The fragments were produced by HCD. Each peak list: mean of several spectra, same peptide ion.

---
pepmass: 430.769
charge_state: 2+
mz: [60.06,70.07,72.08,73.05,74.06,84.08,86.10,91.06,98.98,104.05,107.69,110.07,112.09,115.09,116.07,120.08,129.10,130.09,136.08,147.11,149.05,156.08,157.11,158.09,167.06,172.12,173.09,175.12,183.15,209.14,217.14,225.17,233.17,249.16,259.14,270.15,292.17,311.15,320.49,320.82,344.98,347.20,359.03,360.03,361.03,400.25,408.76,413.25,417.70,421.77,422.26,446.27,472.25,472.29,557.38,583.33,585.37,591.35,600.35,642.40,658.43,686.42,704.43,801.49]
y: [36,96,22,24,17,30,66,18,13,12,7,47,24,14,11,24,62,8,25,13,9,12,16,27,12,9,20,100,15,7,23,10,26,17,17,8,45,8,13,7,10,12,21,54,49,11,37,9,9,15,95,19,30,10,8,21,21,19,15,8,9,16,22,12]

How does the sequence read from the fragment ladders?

With m/z 430.769 and charge 2+, the precursor has a neutral mass of 859.523 Da.

Starting from water plus a proton (19.018), the y series reads from the C-terminus:
y1 175.12: +156.10 = R
y? 591.35: +416.23 = a stretch of undetermined residues
y? 704.43: +113.08 = L/I
Difference between MH+ and the last y ion: 156.10 = R

Reading the b ions from the N-terminus, with a proton (1.007) as the start:
b? 472.29: +471.28 = a stretch of undetermined residues
b? 585.37: +113.08 = L/I
b? 686.42: +101.05 = T
From the last b ion to the whole peptide (MH+ - H2O): 156.10 = R

b 472.29 plus y 591.35 differs from the neutral mass plus two protons by 202.10 = maybe T + T

Result: RL[202.10]LTR, incomplete where a mass is shown. Leu and Ile weigh the same, so both are written L.

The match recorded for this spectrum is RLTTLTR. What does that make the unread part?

The gap of 202.10 is TT, calculated 202.095.
The whole peptide comes to 859.524 Da, against 859.523 measured.

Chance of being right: 0.99
Marked peaks: y1 = 175.12 | y5 = 591.35 | y6 = 704.43 | b4 = 472.29 | b5 = 585.37 | b6 = 686.42 | y1-H2O = 157.11 | y1-NH3 = 158.09 | y2-NH3 = 259.14 | a5 = 557.38 | a6 = 658.43 | prec-H2O²⁺ = 421.77 | prec-NH3²⁺ = 422.26 | T immonium = 74.06 | L/I immonium = 86.10 | R-NH3 immonium = 112.09